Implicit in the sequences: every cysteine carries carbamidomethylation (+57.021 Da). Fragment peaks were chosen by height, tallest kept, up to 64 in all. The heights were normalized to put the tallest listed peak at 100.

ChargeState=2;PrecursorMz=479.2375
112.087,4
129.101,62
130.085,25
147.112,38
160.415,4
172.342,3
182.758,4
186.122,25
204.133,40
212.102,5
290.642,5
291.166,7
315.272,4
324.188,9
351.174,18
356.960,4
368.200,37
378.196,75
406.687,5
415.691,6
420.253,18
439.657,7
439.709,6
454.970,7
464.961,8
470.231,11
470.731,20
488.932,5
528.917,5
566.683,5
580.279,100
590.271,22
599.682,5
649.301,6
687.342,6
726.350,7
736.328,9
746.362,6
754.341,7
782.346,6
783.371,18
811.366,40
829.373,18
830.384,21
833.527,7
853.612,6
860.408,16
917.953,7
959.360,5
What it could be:
  PNRPDSSGK (almost certain, 99%)
Chemical formula: C38H64N14O15
Calculated monoisotopic mass: 956.4676 Da
Backbone bonds with an ion: 7 of 8
Species: Homo sapiens
Residues the ladder does not order: P4-D5
Assignments: Imm-R-NH3 = 112.087; y1-H2O = 129.101; y1-NH3 = 130.085; y1 = 147.112; y2-H2O = 186.122; y2 = 204.133; b2 = 212.102; b5++ = 290.642; y3 = 291.166; b3-NH3 = 351.174; b3 = 368.200; y4 = 378.196; precursor-H2O++ = 470.231; precursor-NH3++ = 470.731; b5 = 580.279; y6 = 590.271; b6-H2O = 649.301; a7 = 726.350; b7-H2O = 736.328; y7 = 746.362; b7 = 754.341; a8 = 783.371; b8 = 811.366; y8 = 860.408

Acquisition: Organism of origin: Homo sapiens. Method used for fragmentation: HCD.